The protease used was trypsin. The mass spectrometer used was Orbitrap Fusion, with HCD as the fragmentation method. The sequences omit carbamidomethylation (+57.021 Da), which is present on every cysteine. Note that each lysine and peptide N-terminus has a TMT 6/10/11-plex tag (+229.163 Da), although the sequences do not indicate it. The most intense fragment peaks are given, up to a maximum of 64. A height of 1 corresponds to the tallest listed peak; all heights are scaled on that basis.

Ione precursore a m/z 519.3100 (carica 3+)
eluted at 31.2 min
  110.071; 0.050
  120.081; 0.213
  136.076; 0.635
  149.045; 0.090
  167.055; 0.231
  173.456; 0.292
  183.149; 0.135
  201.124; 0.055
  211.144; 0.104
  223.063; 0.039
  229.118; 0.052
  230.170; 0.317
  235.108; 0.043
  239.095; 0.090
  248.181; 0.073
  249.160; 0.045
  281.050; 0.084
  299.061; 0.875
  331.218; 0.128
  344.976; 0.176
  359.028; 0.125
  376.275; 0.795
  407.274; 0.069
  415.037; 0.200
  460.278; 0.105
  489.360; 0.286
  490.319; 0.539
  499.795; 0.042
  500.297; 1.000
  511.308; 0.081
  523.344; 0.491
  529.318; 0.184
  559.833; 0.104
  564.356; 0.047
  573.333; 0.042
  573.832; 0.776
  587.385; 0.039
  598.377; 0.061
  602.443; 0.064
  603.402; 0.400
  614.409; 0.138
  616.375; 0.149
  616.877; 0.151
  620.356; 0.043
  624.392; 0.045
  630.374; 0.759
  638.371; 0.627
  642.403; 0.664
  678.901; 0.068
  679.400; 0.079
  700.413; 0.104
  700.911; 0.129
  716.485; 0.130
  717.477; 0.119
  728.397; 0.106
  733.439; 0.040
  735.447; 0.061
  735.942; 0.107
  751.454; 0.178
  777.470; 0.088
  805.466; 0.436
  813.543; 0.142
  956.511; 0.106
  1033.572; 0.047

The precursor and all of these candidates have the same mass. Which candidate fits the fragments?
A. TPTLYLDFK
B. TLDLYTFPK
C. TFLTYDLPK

Pick A, TPTLYLDFK. How many b and y ions does each candidate match? 9 for A, 2 for B and 2 for C.

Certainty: very strong, 99%
Peaks accounted for:
120.081  immonium F
136.076  immonium Y
230.170  intact tag
331.218  b1+
376.275  y1+
511.308  b3-H2O+
523.344  y2+
529.318  b3+
614.409  a4+
620.356  y3-H2O+
624.392  b4-H2O+
638.371  y3+
642.403  b4+
733.439  y4-H2O+
751.454  y4+
777.470  a5+
805.466  b5+
1033.572  b7+